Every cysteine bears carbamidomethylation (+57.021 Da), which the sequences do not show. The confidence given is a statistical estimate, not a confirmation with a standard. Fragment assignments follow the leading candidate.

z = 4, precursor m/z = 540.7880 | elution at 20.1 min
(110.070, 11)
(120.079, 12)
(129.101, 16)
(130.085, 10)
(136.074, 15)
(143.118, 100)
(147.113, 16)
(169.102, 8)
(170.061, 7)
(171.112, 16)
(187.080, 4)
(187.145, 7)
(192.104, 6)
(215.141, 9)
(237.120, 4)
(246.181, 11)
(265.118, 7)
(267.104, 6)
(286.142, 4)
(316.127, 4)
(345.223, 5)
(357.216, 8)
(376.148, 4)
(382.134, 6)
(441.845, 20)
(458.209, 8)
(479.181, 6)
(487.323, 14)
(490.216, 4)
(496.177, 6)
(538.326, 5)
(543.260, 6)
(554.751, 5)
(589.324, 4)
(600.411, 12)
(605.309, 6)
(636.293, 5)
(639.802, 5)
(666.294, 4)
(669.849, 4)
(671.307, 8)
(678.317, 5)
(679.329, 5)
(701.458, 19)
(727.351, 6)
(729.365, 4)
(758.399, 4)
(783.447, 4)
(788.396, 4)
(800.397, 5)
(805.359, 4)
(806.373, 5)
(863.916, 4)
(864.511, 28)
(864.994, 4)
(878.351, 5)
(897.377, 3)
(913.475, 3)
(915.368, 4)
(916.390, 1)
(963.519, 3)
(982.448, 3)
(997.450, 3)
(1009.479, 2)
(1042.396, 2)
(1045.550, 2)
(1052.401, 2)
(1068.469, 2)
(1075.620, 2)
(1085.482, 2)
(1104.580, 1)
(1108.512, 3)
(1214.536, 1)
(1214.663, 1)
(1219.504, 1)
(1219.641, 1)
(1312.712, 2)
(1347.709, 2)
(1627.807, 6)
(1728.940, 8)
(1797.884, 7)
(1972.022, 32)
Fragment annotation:
a2 143.12
y18-18 1972.02
y8 864.51
y7 701.46
y1 147.11
b2 171.11
y1-18 129.10
Imm-Y 136.07
y5 487.32
y6 600.41
Imm-H 110.07
y2 246.18
y1-17 130.09
internal TL 215.14
internal TLAA 357.22
y16-17 1728.94
internal YT 265.12
internal TL-28 187.15
b17-18 1797.88
internal DEH 382.13
internal DEHN 496.18
y10-18^2 538.33
b12-18^2 639.80
b6 666.29
b16-18^2 863.92
b3 286.14
Hits:
* AVDEHNSKEGTKYTLAAVVK - very likely, 90%
Modifications: none
Calculated monoisotopic mass: 2159.1222 Da
Cleavages seen: 9 of 19
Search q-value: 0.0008
Taxon: Cucumis melo
Neutral mass: 2159.123 Da
Stretches of unproven order: A1-V2, E4-N6, S7-K12, A16-V18

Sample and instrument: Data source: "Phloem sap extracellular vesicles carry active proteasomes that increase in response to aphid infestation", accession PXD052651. Species: Cucumis melo var. momordica. The sample: material: phloem sap extracellular vesicles. Digested with trypsin. The peptides were measured on TripleTOF 5600.